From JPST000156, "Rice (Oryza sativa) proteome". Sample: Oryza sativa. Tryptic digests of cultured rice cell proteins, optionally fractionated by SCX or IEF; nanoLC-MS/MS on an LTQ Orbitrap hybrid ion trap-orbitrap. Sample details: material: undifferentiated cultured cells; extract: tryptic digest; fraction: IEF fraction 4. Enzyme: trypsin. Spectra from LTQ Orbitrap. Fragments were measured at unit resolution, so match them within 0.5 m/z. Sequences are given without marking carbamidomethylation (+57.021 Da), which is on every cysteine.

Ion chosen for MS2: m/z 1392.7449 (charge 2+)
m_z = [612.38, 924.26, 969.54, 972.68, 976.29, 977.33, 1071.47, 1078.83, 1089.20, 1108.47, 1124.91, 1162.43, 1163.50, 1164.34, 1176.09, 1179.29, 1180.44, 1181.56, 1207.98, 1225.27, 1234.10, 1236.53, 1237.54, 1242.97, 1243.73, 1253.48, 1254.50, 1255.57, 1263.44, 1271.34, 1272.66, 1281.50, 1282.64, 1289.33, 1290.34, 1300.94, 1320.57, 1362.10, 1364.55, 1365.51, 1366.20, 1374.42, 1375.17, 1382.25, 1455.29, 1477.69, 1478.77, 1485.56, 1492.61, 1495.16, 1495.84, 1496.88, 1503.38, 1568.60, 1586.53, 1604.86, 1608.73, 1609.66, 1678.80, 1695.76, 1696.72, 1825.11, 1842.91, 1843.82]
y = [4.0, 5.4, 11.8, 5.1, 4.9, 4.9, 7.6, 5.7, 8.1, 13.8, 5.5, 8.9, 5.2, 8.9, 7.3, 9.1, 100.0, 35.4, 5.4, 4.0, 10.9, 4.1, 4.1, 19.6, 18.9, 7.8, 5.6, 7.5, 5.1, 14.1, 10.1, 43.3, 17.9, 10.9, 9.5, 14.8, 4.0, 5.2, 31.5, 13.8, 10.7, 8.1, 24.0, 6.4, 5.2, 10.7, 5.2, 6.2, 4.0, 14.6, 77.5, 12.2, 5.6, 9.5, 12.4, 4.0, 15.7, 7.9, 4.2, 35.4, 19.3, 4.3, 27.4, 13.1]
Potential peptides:
#1 IADASGLQWFSIITTPNPIFSHLAGK - secure
Modified residues: none
Monoisotopic mass: 2783.4647 Da
Mass error: +3.8 ppm
Intensity explained: 69%
Backbone bonds with an ion: 12 of 25
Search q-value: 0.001
Order not fixed by the main ion series: I1-A2, A4-S5, G6-L7, Q8-W9, I13-T14, P16-N17, P18-F20, S21-K26
Labelled peaks:
1180.44 y11
1495.84 y14
1281.50 y12
1695.76 y16
1181.56 y11 13C
1842.91 y17
1242.97 y23(2+)
1696.72 y16 13C
1282.64 y12 13C
1608.73 y15
1300.94 y24(2+)
1271.34 b12-H2O
1843.82 y17 13C
1586.53 b15-H2O
1496.88 y14 13C
969.54 y9
1289.33 b12
1234.10 y23-H2O(2+)
1477.69 y14-H2O
1272.66 b12-NH3
1290.34 b12 13C
1164.34 y21(2+)
1162.43 y11-H2O
1089.20 b10
1609.66 y15 13C
1071.47 b10-H2O
1485.56 b14-H2O
1078.83 y19(2+)
924.26 b9-H2O
1263.44 y12-H2O
1678.80 y16-NH3
1604.86 b15
612.38 y6